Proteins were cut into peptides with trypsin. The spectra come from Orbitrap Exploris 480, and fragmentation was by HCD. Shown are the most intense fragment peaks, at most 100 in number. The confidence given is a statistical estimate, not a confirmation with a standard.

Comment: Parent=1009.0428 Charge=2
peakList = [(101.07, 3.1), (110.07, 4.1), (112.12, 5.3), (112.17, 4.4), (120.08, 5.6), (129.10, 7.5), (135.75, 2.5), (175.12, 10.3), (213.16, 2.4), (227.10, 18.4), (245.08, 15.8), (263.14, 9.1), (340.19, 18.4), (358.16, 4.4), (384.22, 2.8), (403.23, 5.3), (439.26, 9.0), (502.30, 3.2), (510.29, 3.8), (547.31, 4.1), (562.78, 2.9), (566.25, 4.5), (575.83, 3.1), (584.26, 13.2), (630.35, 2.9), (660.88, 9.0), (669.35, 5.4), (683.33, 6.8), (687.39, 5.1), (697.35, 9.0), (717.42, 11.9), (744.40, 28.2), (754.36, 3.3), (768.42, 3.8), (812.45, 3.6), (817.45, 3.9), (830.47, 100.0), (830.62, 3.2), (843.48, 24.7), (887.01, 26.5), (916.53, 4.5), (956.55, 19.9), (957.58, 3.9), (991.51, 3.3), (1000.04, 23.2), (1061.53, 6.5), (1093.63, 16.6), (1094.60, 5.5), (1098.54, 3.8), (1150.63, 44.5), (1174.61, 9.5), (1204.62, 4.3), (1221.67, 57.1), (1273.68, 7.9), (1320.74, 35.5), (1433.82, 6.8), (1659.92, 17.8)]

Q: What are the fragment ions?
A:
y1 175.12
y3 403.23
y4 502.30
y5 630.35
y6 687.39
y7 744.40
y8 843.48
y9 956.55
y10 1093.63
y10^2+ 547.31
y11 1150.63
y11^2+ 575.83
y12 1221.67
y13 1320.74
y13^2+ 660.88
y14 1433.82
y14^2+ 717.42
y16 1659.92
y16^2+ 830.47
y17^2+ 887.01
b2 245.08
b3 358.16
b5 584.26
b6 697.35
b10 1061.53
b11 1174.61
b12 1273.68
y12-NH3 1204.62
b5-H2O 566.25
a6 669.35
p-H2O^2+ 1000.04
internal IV 213.16
internal PE 227.10
internal IPE 340.19
internal GQVV 384.22
internal PEIV 439.26
internal PEIVA 510.29
immonium Q 101.07
immonium H 110.07

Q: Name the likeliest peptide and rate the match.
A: EDIPEIVAGHLVGGQVVER
Confidence: secure, 99%

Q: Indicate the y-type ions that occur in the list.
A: y1, y3, y4, y5, y6, y7, y8, y9, y10, y11, y12, y13, y14, y16 and y17.